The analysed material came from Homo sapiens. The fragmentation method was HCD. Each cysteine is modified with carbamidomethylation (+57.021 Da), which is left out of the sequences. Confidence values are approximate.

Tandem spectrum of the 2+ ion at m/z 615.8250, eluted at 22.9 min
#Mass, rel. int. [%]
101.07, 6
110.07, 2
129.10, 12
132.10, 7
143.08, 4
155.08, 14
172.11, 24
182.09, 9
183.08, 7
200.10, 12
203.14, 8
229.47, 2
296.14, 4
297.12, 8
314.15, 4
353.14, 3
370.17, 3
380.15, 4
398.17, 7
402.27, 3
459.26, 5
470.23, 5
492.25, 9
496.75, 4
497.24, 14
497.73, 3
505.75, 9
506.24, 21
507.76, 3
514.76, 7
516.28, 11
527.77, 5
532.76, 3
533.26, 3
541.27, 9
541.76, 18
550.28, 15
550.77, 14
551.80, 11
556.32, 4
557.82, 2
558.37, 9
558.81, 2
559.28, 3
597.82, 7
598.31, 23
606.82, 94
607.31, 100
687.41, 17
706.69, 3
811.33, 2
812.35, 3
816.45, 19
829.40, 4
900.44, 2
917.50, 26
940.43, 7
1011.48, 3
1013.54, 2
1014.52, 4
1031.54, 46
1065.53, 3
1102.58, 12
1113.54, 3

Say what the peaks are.
y1 +L: 132.10
y2 +A: 203.14
y4 +KA: 402.27
y5 +R: 558.37
y6 +E: 687.41
y7 +E: 816.45
y8 +T: 917.50
y8 2+: 459.26
y9 +N: 1031.54
y9 2+: 516.28
y10 +A: 1102.58
y10 2+: 551.80
b2 +QA: 200.10
b3 +N: 314.15
b9 2+: 514.76
b10 2+ +A: 550.28
y9-H2O: 1013.54
y9-NH3: 1014.52
y9-NH3 2+: 507.76
b2-H2O: 182.09
b2-NH3: 183.08
b3-H2O: 296.14
b3-NH3: 297.12
b4-NH3: 398.17
b7-NH3: 812.35
b8-H2O 2+: 470.23
b9-NH3: 1011.48
b9-H2O 2+: 505.75
b9-NH3 2+: 506.24
b10-H2O 2+: 541.27
b10-NH3 2+: 541.76
a1: 101.07
a2: 172.11
parent-H2O 2+: 606.82
parent-NH3 2+: 607.31
internal AA: 143.08

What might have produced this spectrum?
QANTEERKAAL [99%]

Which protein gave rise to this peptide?
Gelsolin (GSN, P06396), residues 349 to 359.

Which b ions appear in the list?
b2, b3, b9 and b10.